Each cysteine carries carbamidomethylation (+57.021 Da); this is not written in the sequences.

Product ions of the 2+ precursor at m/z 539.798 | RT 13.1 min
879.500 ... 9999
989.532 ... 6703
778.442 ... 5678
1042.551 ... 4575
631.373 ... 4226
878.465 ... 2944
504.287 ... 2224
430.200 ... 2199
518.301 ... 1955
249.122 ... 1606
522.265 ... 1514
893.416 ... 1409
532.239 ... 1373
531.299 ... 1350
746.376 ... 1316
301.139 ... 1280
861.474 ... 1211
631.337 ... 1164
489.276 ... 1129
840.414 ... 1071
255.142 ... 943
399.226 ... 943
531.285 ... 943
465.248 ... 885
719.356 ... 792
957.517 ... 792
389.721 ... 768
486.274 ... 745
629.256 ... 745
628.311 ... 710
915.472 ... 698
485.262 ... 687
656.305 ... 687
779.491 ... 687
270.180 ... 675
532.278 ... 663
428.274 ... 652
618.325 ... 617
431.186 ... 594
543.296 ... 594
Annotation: 879.500 = y7 | 989.532 = y8-H2O | 778.442 = y6 | 631.373 = y5 | 504.287 = y8²⁺ | 430.200 = b4-H2O | 518.301 = y4 | 249.122 = int TF | 861.474 = y7-H2O | 531.285 = parent-NH3²⁺ | 389.721 = y6²⁺ | 915.472 = b8-NH3 | 431.186 = b4-NH3 | 543.296 = b5-H2O
Candidate peptides:
* AQTFLENKK (0.99)
Modifications: none
Molecular formula: C48H79N13O15
Order not shown by the fragments: E6-K9

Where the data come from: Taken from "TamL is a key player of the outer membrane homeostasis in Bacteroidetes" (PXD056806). The sample originates from Flavobacterium johnsoniae. Experimental condition: medium: CYE medium. Proteolysis was carried out with trypsin. Mass spectrometer: timsTOF Pro.